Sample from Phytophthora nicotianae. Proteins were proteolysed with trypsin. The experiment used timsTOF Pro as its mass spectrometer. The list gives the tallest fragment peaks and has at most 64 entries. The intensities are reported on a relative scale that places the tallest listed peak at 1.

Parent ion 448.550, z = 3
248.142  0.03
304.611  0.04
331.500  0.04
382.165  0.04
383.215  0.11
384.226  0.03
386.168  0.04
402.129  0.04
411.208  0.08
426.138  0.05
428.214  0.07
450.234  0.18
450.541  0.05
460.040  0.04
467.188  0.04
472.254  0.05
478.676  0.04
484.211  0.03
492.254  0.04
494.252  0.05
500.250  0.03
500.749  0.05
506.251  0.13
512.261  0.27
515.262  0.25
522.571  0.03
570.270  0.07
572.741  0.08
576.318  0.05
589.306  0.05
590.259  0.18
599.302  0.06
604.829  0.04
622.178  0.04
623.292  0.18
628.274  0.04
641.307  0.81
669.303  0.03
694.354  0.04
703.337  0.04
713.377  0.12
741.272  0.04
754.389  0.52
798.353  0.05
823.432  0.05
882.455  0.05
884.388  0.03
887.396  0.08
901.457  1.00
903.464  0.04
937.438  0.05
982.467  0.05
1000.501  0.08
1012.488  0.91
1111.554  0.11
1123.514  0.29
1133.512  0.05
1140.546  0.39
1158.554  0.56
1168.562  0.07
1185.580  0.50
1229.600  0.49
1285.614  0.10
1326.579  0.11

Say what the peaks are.
383.215,y3+
386.168,GAEQ internal
467.188,EEAH internal
494.252,y4-H2O+
506.251,y8-H2O++
512.261,y4+
515.262,y8++
590.259,b6+
623.292,y5-H2O+
641.307,y5+
703.337,b7+
754.389,y6+
901.457,y7+
1012.488,y8-NH3+
1140.546,y9-H2O+
1158.554,y9+
1229.600,y10+

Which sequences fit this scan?
GGAEQFIEEAHR, almost certain